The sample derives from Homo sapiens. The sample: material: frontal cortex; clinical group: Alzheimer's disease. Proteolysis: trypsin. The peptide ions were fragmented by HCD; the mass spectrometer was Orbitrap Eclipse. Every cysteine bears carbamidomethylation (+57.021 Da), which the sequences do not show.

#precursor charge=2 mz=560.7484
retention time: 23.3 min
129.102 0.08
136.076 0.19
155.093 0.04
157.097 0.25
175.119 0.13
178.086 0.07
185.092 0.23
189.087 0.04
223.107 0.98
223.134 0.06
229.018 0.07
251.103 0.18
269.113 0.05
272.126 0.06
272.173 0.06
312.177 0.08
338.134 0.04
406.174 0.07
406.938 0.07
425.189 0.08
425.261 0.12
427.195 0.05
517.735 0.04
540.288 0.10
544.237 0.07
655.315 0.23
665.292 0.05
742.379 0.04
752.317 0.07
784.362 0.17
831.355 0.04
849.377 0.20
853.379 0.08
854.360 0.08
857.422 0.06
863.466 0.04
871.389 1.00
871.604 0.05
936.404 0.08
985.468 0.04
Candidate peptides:
  SPSPSSTAHSY 99%
PTMs: none | Monoisotopic mass: 1119.4833 Da | Error: -0.9 ppm | Bonds covered: 6 of 10 | Organism: Homo sapiens | Peptide ends: one end was not made by the enzyme
Marked peaks:
129.102 0.08 <none>
136.076 0.19 <imm Y>
155.093 0.04 <none>
157.097 0.25 <a2>
175.119 0.13 <none>
178.086 0.07 <none>
185.092 0.23 <b2>
189.087 0.04 <none>
223.107 0.98 <none>
223.134 0.06 <none>
229.018 0.07 <none>
251.103 0.18 <y2-H2O>
269.113 0.05 <y2>
272.126 0.06 <b3>
272.173 0.06 <none>
312.177 0.08 <none>
338.134 0.04 <none>
406.174 0.07 <y3>
406.938 0.07 <none>
425.189 0.08 <y8++>
425.261 0.12 <none>
427.195 0.05 <none>
517.735 0.04 <none>
540.288 0.10 <none>
544.237 0.07 <none>
655.315 0.23 <none>
665.292 0.05 <y6>
742.379 0.04 <none>
752.317 0.07 <y7>
784.362 0.17 <none>
831.355 0.04 <y8-H2O>
849.377 0.20 <y8>
853.379 0.08 <none>
854.360 0.08 <none>
857.422 0.06 <none>
863.466 0.04 <none>
871.389 1.00 <none>
871.604 0.05 <none>
936.404 0.08 <y9>
985.468 0.04 <none>